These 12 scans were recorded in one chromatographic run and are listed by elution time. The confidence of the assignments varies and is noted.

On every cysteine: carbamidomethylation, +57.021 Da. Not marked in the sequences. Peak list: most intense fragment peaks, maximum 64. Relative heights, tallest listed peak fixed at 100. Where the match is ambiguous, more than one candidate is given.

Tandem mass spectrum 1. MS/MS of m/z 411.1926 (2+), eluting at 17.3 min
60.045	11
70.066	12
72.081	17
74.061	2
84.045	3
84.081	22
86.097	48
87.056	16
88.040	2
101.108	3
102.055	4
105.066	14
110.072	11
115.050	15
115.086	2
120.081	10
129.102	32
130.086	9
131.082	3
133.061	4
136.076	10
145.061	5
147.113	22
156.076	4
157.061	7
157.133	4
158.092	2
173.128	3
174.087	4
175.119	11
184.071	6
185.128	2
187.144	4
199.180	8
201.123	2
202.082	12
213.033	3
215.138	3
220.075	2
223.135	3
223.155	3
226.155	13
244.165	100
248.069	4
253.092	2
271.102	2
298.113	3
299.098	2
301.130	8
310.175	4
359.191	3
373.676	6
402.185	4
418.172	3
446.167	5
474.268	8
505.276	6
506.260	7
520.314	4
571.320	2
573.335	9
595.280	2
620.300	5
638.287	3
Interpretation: GGSNFDPK
Confidence in the match: 85%
Monoisotopic mass: 820.3715 Da
Observed mass: 820.371 Da
Peaks accounted for: y1 (147.113) | y2 (244.165) | y3 (359.191) | y4 (506.260) | y5 (620.300) | b2 (115.050) | b3 (202.082) | y1-18 (129.102) | y1-17 (130.086) | y2-18 (226.155) | y7-18^2 (373.676) | b3-18 (184.071) | b4-18 (298.113) | b4-17 (299.098) | b5-17 (446.167) | a2 (87.056) | a3 (174.087) | precursor-18^2 (402.185) | int GS (145.061) | S immonium (60.045) | P immonium (70.066) | K-17 immonium (84.081) | D immonium (88.040) | K immonium (101.108) | F immonium (120.081)

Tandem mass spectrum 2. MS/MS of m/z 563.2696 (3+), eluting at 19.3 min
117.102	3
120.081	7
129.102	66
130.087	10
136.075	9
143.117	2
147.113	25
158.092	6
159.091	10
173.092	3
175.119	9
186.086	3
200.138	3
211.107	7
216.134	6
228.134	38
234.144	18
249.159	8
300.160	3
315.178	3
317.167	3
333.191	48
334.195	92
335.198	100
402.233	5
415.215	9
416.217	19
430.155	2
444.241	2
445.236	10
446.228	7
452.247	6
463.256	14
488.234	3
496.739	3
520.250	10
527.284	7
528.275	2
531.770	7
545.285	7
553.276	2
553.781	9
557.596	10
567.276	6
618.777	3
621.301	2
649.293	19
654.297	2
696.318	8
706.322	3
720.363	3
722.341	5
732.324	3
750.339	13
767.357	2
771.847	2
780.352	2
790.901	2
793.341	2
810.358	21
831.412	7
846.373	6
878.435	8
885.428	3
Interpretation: none found
Observed mass: 1686.787 Da

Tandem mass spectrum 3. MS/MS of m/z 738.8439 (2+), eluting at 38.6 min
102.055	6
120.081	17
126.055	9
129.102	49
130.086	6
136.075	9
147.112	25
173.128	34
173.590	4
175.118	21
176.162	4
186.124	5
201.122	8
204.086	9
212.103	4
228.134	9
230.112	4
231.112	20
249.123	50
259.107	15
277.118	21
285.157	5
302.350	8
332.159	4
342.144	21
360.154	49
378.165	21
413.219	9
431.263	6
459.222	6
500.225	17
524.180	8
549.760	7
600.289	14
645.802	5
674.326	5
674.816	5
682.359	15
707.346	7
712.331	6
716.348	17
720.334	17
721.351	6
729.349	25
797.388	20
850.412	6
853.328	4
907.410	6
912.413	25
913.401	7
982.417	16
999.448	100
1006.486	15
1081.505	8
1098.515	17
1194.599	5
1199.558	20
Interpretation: EFTVSDDNHNGLK at M+1
Confidence in the match: 99%
Monoisotopic mass: 1474.6688 Da
Observed mass: 1475.673 Da (M+1 peak)
Peaks accounted for: y1 (147.112) | y4 (431.263) | y6 (682.359) | y7 (797.388) | y8 (912.413) | y9 (999.448) | y9^2 (500.225) | y10 (1098.515) | y10^2 (549.760) | y11 (1199.558) | y11^2 (600.289) | b2 (277.118) | b3 (378.165) | y1-18 (129.102) | y1-17 (130.086) | y9-17 (982.417) | b2-18 (259.107) | b3-18 (360.154) | b4-18 (459.222) | a1 (102.055) | a2 (249.123) | int TV-28 (173.128) | int TV (201.122) | int NGL (285.157) | F immonium (120.081)

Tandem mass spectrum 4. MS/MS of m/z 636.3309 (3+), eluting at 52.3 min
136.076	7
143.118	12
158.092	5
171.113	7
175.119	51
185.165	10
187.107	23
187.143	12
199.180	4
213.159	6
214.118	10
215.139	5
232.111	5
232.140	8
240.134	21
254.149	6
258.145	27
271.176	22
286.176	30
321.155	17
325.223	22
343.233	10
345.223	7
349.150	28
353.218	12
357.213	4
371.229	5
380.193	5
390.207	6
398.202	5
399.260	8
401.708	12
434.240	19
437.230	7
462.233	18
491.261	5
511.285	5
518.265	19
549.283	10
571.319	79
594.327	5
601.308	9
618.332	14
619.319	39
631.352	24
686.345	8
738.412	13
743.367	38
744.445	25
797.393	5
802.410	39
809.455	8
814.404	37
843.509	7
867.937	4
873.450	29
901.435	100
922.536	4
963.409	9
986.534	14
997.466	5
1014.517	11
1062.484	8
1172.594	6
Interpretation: AVSEM(ox)KEGDVVLLQNTR at M+2
Confidence in the match: 99%
Monoisotopic mass: 1903.9673 Da
Observed mass: 1905.971 Da (M+2 peak)
Peaks accounted for: y1 (175.119) | y3 (390.207) | y4 (518.265) | y5 (631.352) | y7 (843.509) | y15^2 (867.937) | b2 (171.113) | b3 (258.145) | b9 (963.409) | b10 (1062.484) | y1-17 (158.092) | b3-18 (240.134) | a2 (143.118)

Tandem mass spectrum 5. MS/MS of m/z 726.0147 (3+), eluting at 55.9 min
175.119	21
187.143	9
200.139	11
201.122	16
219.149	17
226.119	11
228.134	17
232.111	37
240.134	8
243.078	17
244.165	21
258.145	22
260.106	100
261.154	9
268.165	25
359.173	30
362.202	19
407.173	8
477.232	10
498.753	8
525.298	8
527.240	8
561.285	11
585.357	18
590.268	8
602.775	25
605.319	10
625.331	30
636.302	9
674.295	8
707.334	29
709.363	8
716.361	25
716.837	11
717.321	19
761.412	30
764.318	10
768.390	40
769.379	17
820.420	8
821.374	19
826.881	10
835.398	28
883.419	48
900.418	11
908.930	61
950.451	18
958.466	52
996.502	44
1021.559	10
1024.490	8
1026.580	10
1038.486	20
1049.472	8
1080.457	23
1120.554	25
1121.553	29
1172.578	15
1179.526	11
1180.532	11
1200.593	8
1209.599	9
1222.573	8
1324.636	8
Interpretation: VCVFCGKDNVIDYKDTNK at M+1
Confidence in the match: 99%
Monoisotopic mass: 2174.0136 Da
Observed mass: 2175.022 Da (M+1 peak)
Peaks accounted for: y2 (261.154) | y3 (362.202) | y4 (477.232) | y5 (605.319) | y6 (768.390) | y7 (883.419) | y8 (996.502) | y8^2 (498.753) | y10 (1209.599) | y11 (1324.636) | y14^2 (835.398) | y15^2 (908.930) | y16^2 (958.466) | y17^2 (1038.486) | b2 (260.106) | b3 (359.173) | b9 (1080.457) | b10 (1179.526) | b10^2 (590.268) | y14-17^2 (826.881) | y15-17^2 (900.418) | a2 (232.111) | int CVF (407.173) | b10 isotope (1180.532)

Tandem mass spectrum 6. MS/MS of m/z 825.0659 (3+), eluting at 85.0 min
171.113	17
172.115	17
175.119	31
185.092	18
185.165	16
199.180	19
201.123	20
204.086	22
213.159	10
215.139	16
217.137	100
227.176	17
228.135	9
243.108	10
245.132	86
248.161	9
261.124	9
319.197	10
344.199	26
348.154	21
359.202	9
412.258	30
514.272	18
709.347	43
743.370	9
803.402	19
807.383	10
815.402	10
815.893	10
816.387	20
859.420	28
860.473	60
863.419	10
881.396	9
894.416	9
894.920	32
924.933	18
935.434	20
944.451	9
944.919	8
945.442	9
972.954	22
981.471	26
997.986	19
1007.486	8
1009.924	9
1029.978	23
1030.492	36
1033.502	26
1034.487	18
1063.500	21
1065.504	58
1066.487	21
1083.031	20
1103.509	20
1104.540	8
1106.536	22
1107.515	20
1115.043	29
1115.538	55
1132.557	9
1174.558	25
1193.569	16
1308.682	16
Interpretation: MLVANGVTSVTEGANM(ox)PTTLEATK plus a sodium ion in place of a proton (+21.982 Da), site not determined
Confidence in the match: 40%
Observed mass: 2472.176 Da
Peaks accounted for: y2 (248.161) | y3 (319.197) | y8 (860.473) | y17^2 (894.920) | y18^2 (944.451) | y19^2 (972.954) | y20^2 (1029.978) | y21^2 (1065.504) | y22^2 (1115.043) | b2 (245.132) | b3 (344.199) | y20-64^2 (997.986) | y21-64^2 (1033.502) | y22-64^2 (1083.031) | y22-17^2 (1106.536) | a2 (217.137) | int ANG (243.108) | y22^2 isotope (1115.538)

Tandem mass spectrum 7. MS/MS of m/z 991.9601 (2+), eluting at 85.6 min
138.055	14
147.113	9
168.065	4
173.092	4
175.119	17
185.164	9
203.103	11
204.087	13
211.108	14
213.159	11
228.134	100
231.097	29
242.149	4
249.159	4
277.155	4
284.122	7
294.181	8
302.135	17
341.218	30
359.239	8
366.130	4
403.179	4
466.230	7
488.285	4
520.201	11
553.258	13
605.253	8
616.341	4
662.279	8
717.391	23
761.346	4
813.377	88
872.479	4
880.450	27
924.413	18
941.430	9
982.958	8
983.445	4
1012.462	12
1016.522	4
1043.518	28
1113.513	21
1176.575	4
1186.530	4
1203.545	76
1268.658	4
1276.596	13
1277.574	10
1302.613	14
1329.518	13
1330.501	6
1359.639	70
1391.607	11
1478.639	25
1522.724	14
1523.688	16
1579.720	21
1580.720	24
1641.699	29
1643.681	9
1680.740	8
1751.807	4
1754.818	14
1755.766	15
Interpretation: TEATGYGVCYYTQEALR at M+1
Confidence in the match: 99%
Monoisotopic mass: 1980.8887 Da
Observed mass: 1981.906 Da (M+1 peak)
Peaks accounted for: y1 (175.119) | y3 (359.239) | y4 (488.285) | y5 (616.341) | y6 (717.391) | y7 (880.450) | y8 (1043.518) | y9 (1203.545) | y10 (1302.613) | y11 (1359.639) | y12 (1522.724) | y13 (1579.720) | y14 (1680.740) | y15 (1751.807) | b2 (231.097) | b3 (302.135) | b4 (403.179) | y9-17 (1186.530) | b3-18 (284.122) | b6-18 (605.253) | b7-18 (662.279) | b8-18 (761.346) | a2 (203.103) | int AT (173.092) | y13 isotope (1580.720)

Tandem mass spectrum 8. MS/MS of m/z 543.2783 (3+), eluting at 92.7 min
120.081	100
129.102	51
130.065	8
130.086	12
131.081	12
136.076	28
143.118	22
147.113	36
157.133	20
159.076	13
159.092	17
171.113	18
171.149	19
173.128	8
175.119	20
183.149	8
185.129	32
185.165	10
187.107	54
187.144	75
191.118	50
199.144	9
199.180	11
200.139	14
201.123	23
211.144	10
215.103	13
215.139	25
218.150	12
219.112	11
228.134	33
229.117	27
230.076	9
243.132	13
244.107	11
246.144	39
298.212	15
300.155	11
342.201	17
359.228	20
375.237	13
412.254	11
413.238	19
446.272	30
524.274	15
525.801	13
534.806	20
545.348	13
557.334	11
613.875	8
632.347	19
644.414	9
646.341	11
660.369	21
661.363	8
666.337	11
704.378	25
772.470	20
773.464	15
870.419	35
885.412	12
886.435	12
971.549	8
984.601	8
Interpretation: DVNDNPPTLDVASLR at M+2
Confidence in the match: 98%
Monoisotopic mass: 1624.8057 Da
Source protein: Cadherin-related family member 2 (CDHR2, Q9BYE9)
Observed mass: 1626.813 Da (M+2 peak)
Peaks accounted for: y1 (175.119) | y3 (375.237) | y4 (446.272) | y5 (545.348) | y6 (660.369) | y7 (773.464) | y9 (971.549) | y10^2 (534.806) | b2 (215.103) | y10-18^2 (525.801) | a2 (187.107)

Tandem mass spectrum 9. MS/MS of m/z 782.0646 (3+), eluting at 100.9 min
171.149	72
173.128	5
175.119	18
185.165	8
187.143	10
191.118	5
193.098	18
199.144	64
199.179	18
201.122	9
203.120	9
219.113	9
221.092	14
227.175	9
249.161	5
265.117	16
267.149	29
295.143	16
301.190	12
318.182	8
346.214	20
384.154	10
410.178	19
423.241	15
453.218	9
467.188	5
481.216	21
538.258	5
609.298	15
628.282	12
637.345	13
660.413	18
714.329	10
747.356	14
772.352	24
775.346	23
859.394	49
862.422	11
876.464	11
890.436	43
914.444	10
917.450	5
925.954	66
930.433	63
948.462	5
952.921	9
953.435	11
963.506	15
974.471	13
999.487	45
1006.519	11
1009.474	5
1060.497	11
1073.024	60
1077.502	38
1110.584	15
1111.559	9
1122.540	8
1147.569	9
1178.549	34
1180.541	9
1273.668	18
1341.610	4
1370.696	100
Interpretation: VVFFAGGTGHPYFSTDTATVLR at M+1
Confidence in the match: 99%
Monoisotopic mass: 2342.1695 Da
Observed mass: 2343.172 Da (M+1 peak)
Peaks accounted for: y1 (175.119) | y6 (660.413) | y9 (963.506) | y10 (1110.584) | y12 (1370.696) | y17^2 (890.436) | y18^2 (925.954) | y19^2 (999.487) | y20^2 (1073.024) | b2 (199.144) | b3 (346.214) | y18-17^2 (917.450) | a2 (171.149) | int TV-28 (173.128) | int FA-28 (191.118) | int TV (201.122) | int FA (219.113) | int FF-28 (267.149) | int FF (295.143)

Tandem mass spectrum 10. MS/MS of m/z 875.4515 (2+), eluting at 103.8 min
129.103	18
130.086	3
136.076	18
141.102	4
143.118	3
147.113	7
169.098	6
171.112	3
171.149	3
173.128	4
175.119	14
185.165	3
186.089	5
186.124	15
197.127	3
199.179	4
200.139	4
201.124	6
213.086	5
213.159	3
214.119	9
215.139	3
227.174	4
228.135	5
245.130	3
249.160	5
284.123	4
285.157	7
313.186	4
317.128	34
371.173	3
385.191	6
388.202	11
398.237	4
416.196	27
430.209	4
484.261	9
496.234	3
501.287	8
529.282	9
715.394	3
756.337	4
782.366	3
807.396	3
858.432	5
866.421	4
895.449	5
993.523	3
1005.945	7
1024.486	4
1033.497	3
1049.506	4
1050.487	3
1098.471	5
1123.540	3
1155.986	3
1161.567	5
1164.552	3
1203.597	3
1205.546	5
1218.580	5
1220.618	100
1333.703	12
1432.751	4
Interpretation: MGQVIPVEITVYEDR at M+1
Confidence in the match: 99%
Monoisotopic mass: 1747.8815 Da
Observed mass: 1748.888 Da (M+1 peak)
Peaks accounted for: y1 (175.119) | y6 (782.366) | y7 (895.449) | y8 (1024.486) | y10 (1220.618) | y11 (1333.703) | y12 (1432.751) | b3 (317.128) | b4 (416.196) | b5 (529.282) | y10-17 (1203.597) | a4 (388.202) | a5 (501.287) | precursor-17^2 (866.421) | int TV-28 (173.128) | int VI-28 (185.165) | int GQ (186.089) | int PV (197.127) | int QV-28 (200.139) | int TV (201.124) | int VI (213.159) | int IT (215.139) | int QV (228.135) | int GQV (285.157) | int GQVI (398.237) | Y immonium (136.076)

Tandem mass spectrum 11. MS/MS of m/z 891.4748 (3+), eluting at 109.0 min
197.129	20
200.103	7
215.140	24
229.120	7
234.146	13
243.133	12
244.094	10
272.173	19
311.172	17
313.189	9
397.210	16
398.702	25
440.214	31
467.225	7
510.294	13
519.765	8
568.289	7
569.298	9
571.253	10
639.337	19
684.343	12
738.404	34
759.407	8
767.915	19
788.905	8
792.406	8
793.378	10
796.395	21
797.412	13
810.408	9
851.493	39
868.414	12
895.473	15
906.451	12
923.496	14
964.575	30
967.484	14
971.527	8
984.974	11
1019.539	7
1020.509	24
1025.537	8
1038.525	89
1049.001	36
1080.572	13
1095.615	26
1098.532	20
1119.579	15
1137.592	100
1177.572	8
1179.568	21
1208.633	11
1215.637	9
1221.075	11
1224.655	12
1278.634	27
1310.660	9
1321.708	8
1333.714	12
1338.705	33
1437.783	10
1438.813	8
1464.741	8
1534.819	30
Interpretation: ELPNREAIDVPVNEMLIVELYSK at M+1
Confidence in the match: 99%
Monoisotopic mass: 2670.3939 Da
Observed mass: 2671.403 Da (M+1 peak)
Peaks accounted for: y2 (234.146) | y3 (397.210) | y4 (510.294) | y5 (639.337) | y6 (738.404) | y7 (851.493) | y8 (964.575) | y9 (1095.615) | y10 (1224.655) | y11 (1338.705) | y12 (1437.783) | y13 (1534.819) | y13^2 (767.915) | b2 (243.133) | b7 (810.408) | b8 (923.496) | b9 (1038.525) | b9^2 (519.765) | b10 (1137.592) | b10^2 (569.298) | b12 (1333.714) | b14^2 (788.905) | y13-17^2 (759.407) | b7-18 (792.406) | b7-17 (793.378) | b9-18 (1020.509) | b10-18 (1119.579) | a2 (215.140) | int VP (197.129) | int ID (229.120) | int NE (244.094) | int PVN (311.172) | int PVNE (440.214) | int PNREA (568.289) | int PVNEM (571.253) | int PVNEML (684.343)

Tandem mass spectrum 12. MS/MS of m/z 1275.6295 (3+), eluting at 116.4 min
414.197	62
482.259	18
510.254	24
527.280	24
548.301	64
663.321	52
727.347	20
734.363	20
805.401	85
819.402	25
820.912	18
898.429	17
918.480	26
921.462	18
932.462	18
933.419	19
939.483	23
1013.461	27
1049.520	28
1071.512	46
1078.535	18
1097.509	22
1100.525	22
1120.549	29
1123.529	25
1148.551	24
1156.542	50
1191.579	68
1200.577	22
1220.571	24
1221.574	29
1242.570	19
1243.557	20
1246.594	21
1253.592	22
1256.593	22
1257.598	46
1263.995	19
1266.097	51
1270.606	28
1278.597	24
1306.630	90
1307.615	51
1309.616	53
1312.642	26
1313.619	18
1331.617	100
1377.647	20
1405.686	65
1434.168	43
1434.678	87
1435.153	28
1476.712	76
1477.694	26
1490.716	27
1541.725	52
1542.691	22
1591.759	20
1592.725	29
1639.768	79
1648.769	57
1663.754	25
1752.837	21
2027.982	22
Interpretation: AVENINTTINEAIEGLDASDIYAVDAAMIAADGTKDK at M+2
Confidence in the match: 95%
Monoisotopic mass: 3821.8517 Da
Observed mass: 3823.867 Da (M+2 peak)
Peaks accounted for: y5 (548.301) | y6 (663.321) | y7 (734.363) | y8 (805.401) | y9 (918.480) | y10 (1049.520) | y11 (1120.549) | y12 (1191.579) | y13 (1306.630) | y14 (1405.686) | y15 (1476.712) | y16 (1639.768) | y17 (1752.837) | y24^2 (1220.571) | y26^2 (1312.642) | y28^2 (1434.168) | y29^2 (1490.716) | y31^2 (1591.759) | y32^2 (1648.769) | b4 (414.197) | b5 (527.280) | b12 (1270.606) | b5-17 (510.254) | b9-17 (939.483) | b12-17 (1253.592) | y28^2 isotope (1434.678)

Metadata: The sample was digested using trypsin.